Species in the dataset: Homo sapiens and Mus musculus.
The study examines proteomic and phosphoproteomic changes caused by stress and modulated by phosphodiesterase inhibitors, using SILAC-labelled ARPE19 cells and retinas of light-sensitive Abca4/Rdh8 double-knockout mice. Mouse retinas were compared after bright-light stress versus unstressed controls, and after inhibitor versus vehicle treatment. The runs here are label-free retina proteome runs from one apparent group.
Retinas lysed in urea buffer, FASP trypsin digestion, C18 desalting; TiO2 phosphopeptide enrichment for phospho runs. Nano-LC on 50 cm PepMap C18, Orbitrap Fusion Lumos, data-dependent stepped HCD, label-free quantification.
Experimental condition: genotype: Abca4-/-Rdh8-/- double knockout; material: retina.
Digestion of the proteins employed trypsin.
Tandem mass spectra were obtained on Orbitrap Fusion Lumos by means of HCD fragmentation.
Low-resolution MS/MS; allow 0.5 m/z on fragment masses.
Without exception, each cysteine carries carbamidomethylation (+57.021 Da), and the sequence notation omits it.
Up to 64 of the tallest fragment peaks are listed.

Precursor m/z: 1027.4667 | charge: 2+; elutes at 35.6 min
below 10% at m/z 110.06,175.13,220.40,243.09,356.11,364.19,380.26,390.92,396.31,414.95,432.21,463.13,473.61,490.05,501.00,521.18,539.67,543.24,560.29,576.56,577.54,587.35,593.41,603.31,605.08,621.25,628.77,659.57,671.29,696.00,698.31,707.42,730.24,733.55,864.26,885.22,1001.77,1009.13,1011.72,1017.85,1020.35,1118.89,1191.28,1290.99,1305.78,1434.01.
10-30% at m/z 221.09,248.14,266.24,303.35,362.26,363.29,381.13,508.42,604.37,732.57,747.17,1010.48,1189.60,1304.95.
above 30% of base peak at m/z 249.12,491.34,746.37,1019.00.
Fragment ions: 491.34 is b4-17; 249.12 is b2-17; 746.37 is y7; 363.29 is b3-17; 303.35 is y3; 604.37 is b5-17; 248.14 is b2-18; 1189.60 is y11; 1304.95 is y12; 362.26 is b3-18; 508.42 is b4; 747.17 is y7 isotope; 266.24 is b2; 732.57 is b6-18; 380.26 is b3; 560.29 is y5; 175.13 is y1; 698.31 is b12(2+); 1305.78 is y12 isotope; 621.25 is b5; 659.57 is y6; 432.21 is y4; 603.31 is b5-18; 593.41 is a5; 110.06 is Imm-H; 364.19 is b3-17 isotope; 543.24 is y5-17
Peptide call: QHNQLEDAQEDSVQEGAR
Estimated confidence: almost certain, 99%
Alternative assignments: none found
Mods: none | Elemental formula: C81H128N28O35 | Matched intensity: 53% | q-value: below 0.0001 | Organism: Mus musculus | Measured neutral mass: 2052.919 Da